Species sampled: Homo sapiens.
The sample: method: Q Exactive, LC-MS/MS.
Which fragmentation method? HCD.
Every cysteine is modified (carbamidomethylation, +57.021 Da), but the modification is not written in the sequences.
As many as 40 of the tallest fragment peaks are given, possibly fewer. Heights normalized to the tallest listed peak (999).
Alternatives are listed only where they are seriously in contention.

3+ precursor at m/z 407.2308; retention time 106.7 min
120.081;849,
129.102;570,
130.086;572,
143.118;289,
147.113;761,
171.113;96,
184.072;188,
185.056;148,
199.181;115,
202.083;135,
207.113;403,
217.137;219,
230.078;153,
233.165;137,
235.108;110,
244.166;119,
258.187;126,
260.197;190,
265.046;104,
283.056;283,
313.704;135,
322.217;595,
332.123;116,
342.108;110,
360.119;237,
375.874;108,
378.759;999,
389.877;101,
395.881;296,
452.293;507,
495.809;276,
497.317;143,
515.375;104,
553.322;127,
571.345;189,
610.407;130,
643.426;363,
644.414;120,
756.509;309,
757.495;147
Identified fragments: y1 (147.113), y2 (260.197), y4++ (258.187), y5 (643.426), y5++ (322.217), y6 (756.509), y6++ (378.759), y7++ (452.293), y8++ (495.809), y9++ (553.322), b2 (230.078), y1-H2O (129.102), y1-NH3 (130.086), y5-NH3++ (313.704), a2 (202.083), internal SF-CO (207.113), internal SF (235.108), internal LQRV (497.317), F immonium (120.081)
Interpretation: NDSFLQRVIK (prob. 0.99)
Modifications: none
Elemental formula: C54H90N16O16
Calculated monoisotopic mass: 1218.6721 Da
Source protein: UDP-glucuronosyltransferase 1A1 (UGT1A1, P22309)
Protein positions: 102-111
Organism: Homo sapiens
Observed mass: 1218.671 Da
Stretches of unproven order: R7-V8